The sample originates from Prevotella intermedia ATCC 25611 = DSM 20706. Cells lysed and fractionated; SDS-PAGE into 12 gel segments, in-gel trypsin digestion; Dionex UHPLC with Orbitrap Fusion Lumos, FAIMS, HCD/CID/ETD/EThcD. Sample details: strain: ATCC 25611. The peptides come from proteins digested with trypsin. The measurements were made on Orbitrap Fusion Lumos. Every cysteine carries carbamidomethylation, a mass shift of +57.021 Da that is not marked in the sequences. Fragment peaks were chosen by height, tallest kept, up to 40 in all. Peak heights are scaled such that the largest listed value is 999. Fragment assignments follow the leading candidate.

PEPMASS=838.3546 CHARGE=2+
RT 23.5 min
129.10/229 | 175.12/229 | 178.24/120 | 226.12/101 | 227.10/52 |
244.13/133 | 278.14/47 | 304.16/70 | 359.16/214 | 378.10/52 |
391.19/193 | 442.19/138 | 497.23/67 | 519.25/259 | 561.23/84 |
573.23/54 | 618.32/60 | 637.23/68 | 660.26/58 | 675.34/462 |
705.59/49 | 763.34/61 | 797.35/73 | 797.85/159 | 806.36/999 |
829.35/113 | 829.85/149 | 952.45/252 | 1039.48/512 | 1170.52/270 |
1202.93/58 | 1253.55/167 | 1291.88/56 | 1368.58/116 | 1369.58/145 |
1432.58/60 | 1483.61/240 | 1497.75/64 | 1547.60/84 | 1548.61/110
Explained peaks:
mz,ion
175.12,y1
226.12,b2-18
227.10,b2-17
244.13,b2
304.16,y2
359.16,b3
378.10,internal DDM[+15.9949]
391.19,y3
442.19,b4-64
519.25,y4
573.23,b5-64
618.32,y5
637.23,b5
660.26,b6-64
675.34,y6
806.36,precursor-64(2+)
829.35,precursor-18(2+)
829.85,precursor-17(2+)
952.45,y8
1039.48,y9
1170.52,y10
1253.55,y11-64
1368.58,y12-64
1369.58,y12-64 isotope
1432.58,y12
1483.61,y13-64
1547.60,y13
1548.61,y13 isotope
Best hit: KDDM[+15.9949]MSNYGVQSER
Estimated confidence: fairly high, 95%
Next best: KDDMM[+15.9949]SNYGVQSER, very low, 5%
From protein: Protein translocase subunit SecA (secA, A0A0T7APW0)